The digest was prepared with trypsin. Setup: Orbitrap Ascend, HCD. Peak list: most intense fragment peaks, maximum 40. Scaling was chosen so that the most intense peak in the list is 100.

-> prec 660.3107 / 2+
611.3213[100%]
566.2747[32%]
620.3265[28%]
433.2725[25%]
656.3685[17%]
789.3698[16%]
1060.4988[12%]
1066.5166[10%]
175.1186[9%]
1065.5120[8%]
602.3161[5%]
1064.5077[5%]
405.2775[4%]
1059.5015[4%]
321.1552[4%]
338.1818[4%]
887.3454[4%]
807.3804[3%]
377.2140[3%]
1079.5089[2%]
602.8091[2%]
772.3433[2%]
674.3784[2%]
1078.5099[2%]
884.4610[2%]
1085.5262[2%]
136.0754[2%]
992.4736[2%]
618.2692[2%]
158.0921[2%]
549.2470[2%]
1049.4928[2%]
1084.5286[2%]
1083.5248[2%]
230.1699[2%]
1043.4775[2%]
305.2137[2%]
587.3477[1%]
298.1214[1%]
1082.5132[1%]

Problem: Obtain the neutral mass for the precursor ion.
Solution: M = (m/z − 1.00728) × 2 = 1318.607 Da.

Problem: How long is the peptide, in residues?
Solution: Length: 8 residues.

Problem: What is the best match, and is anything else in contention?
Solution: [TMTpro]-QPGS[Phospho]PMYR
Estimated confidence: 0.99

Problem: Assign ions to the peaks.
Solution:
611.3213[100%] p-H3PO4²⁺
566.2747[32%] y4
620.3265[28%] n/a
433.2725[25%] b1
656.3685[17%] b4-H3PO4
789.3698[16%] y7-H3PO4
1060.4988[12%] n/a
1066.5166[10%] n/a
175.1186[9%] y1
1065.5120[8%] n/a
602.3161[5%] n/a
1064.5077[5%] n/a
405.2775[4%] a1
1059.5015[4%] n/a
321.1552[4%] y2-NH3
338.1818[4%] y2
887.3454[4%] y7
807.3804[3%] n/a
377.2140[3%] n/a
1079.5089[2%] n/a
602.8091[2%] n/a
772.3433[2%] n/a
674.3784[2%] n/a
1078.5099[2%] n/a
884.4610[2%] b6-H3PO4
1085.5262[2%] n/a
136.0754[2%] Y immonium
992.4736[2%] n/a
618.2692[2%] n/a
158.0921[2%] y1-NH3
549.2470[2%] y4-NH3
1049.4928[2%] n/a
1084.5286[2%] n/a
1083.5248[2%] n/a
230.1699[2%] n/a
1043.4775[2%] n/a
305.2137[2%] cleaved tag
587.3477[1%] b3
298.1214[1%] n/a
1082.5132[1%] n/a

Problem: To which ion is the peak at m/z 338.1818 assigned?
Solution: m/z 338.1818 = y2; the last 2 residues (YR), charge 1+.

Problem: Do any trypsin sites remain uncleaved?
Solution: Count: 0.

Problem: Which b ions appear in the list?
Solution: b1 and b3.

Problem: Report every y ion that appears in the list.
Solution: y1, y2, y4 and y7.